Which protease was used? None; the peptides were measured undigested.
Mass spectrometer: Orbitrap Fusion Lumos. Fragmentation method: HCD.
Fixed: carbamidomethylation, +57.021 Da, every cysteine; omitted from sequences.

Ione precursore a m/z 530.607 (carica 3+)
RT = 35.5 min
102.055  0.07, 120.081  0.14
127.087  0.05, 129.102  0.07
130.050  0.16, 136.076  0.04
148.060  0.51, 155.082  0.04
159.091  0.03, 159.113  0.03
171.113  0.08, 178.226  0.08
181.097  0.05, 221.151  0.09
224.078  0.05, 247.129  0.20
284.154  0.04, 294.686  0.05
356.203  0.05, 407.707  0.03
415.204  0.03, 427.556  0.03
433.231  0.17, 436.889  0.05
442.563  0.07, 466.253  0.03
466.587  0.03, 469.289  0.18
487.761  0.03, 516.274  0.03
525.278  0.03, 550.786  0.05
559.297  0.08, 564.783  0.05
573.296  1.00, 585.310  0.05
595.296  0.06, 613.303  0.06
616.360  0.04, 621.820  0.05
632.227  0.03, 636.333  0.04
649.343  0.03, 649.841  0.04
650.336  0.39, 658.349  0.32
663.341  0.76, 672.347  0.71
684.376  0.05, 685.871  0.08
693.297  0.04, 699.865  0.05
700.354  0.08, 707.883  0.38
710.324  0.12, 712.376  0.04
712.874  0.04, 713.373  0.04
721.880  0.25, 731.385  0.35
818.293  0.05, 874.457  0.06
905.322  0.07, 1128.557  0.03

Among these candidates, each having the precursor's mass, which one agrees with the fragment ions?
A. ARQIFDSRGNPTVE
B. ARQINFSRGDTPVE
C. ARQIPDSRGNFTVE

A, ARQIFDSRGNPTVE. Count the b and y ions that match: 12 for A, 7 for B and 7 for C.

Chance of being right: 99%
Assigned peaks:
b10²⁺: 573.296
b12-H2O²⁺: 663.341
b12²⁺: 672.347
y1: 148.060
b6: 731.385
b13²⁺: 721.880
y2: 247.129
b4: 469.289
y1-H2O: 130.050
immonium F: 120.081
immonium E: 102.055
b11-NH3²⁺: 613.303
b10-NH3²⁺: 564.783
b11²⁺: 621.820
b3: 356.203
b6-H2O: 713.373
b5: 616.360
b13-H2O²⁺: 712.874
b9²⁺: 516.274
b10-NH3: 1128.557
int(SRGN): 415.204
b8²⁺: 487.761